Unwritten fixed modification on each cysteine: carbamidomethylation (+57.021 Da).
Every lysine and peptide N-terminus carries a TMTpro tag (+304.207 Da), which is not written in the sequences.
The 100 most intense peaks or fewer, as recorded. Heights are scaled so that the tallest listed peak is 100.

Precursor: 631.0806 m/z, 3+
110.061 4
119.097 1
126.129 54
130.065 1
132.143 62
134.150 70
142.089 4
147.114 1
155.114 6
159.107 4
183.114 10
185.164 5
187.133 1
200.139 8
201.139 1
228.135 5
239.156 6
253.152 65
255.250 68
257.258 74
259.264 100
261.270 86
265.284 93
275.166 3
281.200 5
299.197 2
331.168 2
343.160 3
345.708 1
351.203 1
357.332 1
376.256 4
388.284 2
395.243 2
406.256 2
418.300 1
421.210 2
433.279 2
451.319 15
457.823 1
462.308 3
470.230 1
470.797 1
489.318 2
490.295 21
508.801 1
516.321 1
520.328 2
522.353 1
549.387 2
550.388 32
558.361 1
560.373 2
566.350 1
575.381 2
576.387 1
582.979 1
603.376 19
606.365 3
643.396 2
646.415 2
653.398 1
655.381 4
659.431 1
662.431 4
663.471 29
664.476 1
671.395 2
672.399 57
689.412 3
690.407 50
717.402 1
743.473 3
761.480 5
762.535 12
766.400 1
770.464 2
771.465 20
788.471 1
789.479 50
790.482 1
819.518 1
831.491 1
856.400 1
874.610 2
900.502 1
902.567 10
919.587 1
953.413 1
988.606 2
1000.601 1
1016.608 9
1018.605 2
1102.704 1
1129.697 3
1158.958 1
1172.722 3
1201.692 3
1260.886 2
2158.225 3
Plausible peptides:
1. ANLSVLNLVIVK: 0.99
PTMs: only the fixed ones
Formula: C75[13C]14H157N17[15N]4O22
Intensity explained: 45%
Bond coverage: 11 of 11
Order taken from the database: none
Assignments: 126.129 tag reporter, 132.143 tag reporter, 134.150 tag reporter, 376.256 b1, 451.319 y1, 462.308 a2, 490.295 b2, 550.388 y2, 575.381 a3, 576.387 a3 isotope, 603.376 b3, 663.471 y3, 664.476 y3 isotope, 672.399 b4-H2O, 690.407 b4, 761.480 a5, 762.535 y4, 771.465 b5-H2O, 789.479 b5, 790.482 b5 isotope, 902.567 b6, 988.606 a7, 1016.608 b7, 1129.697 b8

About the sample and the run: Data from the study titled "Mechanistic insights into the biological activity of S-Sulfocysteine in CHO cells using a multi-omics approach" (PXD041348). The biological material was derived from Cricetulus griseus. Proteolysis: trypsin. The instrument was timsTOF Pro.